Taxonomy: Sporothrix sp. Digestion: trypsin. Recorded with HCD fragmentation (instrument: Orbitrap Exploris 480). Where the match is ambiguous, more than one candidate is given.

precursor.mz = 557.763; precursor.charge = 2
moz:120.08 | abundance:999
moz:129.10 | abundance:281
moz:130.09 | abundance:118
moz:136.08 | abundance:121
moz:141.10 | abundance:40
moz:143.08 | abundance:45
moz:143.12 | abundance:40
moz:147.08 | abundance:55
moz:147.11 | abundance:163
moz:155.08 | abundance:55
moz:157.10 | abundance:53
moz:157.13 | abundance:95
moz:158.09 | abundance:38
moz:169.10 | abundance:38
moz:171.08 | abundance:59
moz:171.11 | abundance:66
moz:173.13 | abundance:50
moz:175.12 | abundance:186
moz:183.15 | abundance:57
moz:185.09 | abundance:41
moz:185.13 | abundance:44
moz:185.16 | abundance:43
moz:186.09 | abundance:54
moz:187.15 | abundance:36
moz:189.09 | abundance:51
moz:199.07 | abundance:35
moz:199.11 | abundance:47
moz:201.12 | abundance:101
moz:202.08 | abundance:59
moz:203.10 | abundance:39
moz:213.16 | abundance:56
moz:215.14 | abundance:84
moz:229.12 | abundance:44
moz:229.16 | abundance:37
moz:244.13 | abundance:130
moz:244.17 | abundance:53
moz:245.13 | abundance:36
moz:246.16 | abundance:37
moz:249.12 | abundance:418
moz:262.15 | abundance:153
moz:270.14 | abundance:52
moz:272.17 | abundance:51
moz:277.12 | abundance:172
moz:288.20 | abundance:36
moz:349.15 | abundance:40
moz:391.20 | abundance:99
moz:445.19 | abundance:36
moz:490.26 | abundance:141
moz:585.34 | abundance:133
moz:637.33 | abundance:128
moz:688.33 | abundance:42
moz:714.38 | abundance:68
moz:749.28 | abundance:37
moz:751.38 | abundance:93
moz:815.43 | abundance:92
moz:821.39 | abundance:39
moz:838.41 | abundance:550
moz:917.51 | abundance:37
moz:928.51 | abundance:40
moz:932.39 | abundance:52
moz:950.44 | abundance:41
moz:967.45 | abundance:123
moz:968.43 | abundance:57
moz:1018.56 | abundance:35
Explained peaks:
| m/z | ion |
|---|---|
| 120.08 | imm(F) |
| 158.09 | y1-NH3 |
| 175.12 | y1 |
| 201.12 | int. VE-CO |
| 202.08 | int. SN |
| 229.12 | int. VE |
| 245.13 | y2-NH3 |
| 249.12 | a2 |
| 262.15 | y2 |
| 277.12 | b2 |
| 349.15 | int. SNF |
| 391.20 | y3 |
| 490.26 | y4 |
| 637.33 | y5 |
| 751.38 | y6 |
| 838.41 | y7 |
| 967.45 | y8 |
Best match: FESNFVESR
Reliability: high
PTMs: none
Elemental formula: C49H71N13O17
Explained intensity: 53%
Backbone bonds with an ion: 8 of 8
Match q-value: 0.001
Measured neutral mass: 1113.511 Da